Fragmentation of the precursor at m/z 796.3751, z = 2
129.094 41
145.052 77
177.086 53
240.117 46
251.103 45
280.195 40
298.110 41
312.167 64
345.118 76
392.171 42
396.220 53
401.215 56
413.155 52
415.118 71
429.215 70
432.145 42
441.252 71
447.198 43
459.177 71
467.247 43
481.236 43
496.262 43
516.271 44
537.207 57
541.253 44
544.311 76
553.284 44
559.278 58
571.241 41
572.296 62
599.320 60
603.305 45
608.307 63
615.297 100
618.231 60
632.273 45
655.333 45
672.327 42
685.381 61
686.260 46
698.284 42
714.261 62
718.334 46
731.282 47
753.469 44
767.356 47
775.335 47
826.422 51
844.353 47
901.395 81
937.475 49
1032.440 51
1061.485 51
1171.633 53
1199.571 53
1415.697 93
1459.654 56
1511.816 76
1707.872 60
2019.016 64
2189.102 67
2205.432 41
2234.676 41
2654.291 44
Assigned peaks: 177.086: y2, 345.118: b3, 432.145: b4, 731.282: b7, 844.353: b8, 901.395: b9, 1032.440: b10, 1415.697: b15, 429.215: y6-H2O, 1459.654: y16-NH3, 415.118: b4-NH3, 714.261: b7-NH3, 1199.571: b12-NH3
Best match: DNDSDLALGMLAGAATG (90%)
Theoretical neutral mass: 1590.7196 Da
Error: +10.1 ppm
Intensity explained: 23%
Backbone bonds with an ion: 7 of 16
Species: Homo sapiens
Observed mass: 1590.736 Da
Residues the ladder does not order: D1-D3, D5-A7, L11-A15, T16-G17

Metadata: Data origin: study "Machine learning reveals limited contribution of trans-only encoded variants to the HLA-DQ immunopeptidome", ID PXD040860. Taxonomy: Homo sapiens. Protease digestion: not performed. Acquisition was done on TripleTOF 5600.